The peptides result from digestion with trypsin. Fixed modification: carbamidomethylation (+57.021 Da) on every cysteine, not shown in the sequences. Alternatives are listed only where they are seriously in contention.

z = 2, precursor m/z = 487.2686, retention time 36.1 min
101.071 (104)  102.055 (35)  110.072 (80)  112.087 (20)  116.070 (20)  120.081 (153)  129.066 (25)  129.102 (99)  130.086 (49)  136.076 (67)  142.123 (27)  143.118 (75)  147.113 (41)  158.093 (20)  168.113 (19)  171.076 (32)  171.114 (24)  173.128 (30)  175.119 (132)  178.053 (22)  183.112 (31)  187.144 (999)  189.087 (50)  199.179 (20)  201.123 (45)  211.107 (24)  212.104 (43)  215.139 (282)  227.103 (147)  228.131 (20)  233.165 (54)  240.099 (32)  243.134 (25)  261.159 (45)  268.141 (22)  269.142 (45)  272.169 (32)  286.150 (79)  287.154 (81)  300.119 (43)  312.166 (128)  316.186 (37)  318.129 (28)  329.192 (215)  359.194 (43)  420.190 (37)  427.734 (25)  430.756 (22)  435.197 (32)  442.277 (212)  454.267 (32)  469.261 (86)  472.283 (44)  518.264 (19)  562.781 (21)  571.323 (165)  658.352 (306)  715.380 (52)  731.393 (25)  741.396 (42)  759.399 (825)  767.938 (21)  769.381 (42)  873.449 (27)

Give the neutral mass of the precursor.
Mass (neutral) 972.523 Da, computed as (m/z − 1.00728) × 2.

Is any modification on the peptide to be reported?
Negative.

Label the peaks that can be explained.
y1 +R 175.119, y3 +PG 329.192, y4 +L 442.277, y5 +E 571.323, y6 +S 658.352, y7 +T 759.399, b2 +TL 215.139, b3 +T 316.186, y1-NH3 158.093, y3-NH3 312.166, y7-H2O 741.396, a2 187.144, int(TS-H2O) 171.076, int(TS) 189.087, int(EL) 243.134, int(TSE-H2O) 300.119, int(TSE) 318.129, E immonium 102.055, R-NH3 immonium 112.087

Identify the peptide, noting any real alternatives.
TLTSELPGR
Confidence: very high, 99%

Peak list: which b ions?
b2 and b3.

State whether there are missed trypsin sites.
No site was missed.

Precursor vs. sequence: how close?
Theory gives m/z 487.2693; the error is then -1.4 ppm.